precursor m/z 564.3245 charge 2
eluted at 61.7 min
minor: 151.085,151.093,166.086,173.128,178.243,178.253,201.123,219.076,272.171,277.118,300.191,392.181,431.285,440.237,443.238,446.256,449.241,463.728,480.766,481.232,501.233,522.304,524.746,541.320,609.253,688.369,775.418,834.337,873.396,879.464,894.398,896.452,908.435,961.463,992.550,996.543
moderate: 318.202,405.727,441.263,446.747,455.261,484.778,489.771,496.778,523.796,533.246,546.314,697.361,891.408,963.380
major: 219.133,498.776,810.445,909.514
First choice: SPRENILVSL
Reliability: high, 90%
Molecular formula: C49H86N14O16 | Calculated monoisotopic mass: 1126.6346 Da | Error: -0.2 ppm | Bond coverage: 4 of 9 | Neutral mass: 1126.634 Da | Order not shown by the fragments: S1-I6
Explained peaks: 201.123 -> y2-H2O | 219.133 -> y2 | 300.191 -> y3-H2O | 318.202 -> y3 | 405.727 -> b7²⁺ | 431.285 -> y4 | 446.256 -> b8-H2O²⁺ | 446.747 -> b8-NH3²⁺ | 455.261 -> b8²⁺ | 489.771 -> b9-H2O²⁺ | 498.776 -> b9²⁺ | 697.361 -> b6 | 810.445 -> b7 | 909.514 -> b8 | 996.543 -> b9

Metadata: Derived from Homo sapiens. Experimental condition: material: CD34-enriched hematopoietic progenitor cells from mobilized blood; clinical group: benign (no hematological malignancy); extract: HLA class I peptides (W6/32 immunoaffinity); method: nano-LC-MS/MS, Orbitrap Fusion Lumos, CID, positive. Protease: none. MS2 fragmentation method: CID.